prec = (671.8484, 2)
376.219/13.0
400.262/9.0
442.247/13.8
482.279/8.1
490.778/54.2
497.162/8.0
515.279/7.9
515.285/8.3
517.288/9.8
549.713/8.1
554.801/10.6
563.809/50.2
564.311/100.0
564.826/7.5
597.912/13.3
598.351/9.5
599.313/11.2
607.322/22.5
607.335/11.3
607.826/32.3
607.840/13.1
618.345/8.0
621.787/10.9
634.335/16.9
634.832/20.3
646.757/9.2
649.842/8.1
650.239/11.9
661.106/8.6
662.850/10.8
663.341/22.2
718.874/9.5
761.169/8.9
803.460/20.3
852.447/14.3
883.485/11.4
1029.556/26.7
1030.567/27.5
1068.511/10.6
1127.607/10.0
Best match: [Acetyl]-SSPPEGKLETKAG
Reliability: 0.99
Error: +3.5 ppm; Cleavages seen: 8 of 12; Source protein: Death-associated protein 1 (Dap, Q91XC8); Residues: 2-14; Taxon: Mus musculus; Stretches of unproven order: P4-E5, G6-K7, L8-E9, K11-A12
Fragment annotation: 376.219 y4 | 618.345 y6 | 803.460 y8 | 1029.556 y10 | 515.285 y10^2 | 563.809 y11^2 | 607.322 y12^2 | 1068.511 b10 | 634.335 b12^2 | 554.801 y11-H2O^2 | 662.850 p-H2O^2 | 663.341 p-NH3^2 | 607.826 y12^2 13C | 634.832 b12^2 13C | 1030.567 y10 13C

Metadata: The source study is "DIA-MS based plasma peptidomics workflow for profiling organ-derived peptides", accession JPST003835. The sample derives from Mus musculus. Recorded for this sample: material: liver; extract: endogenous peptide extract. Protease: none. Spectra from timsTOF HT.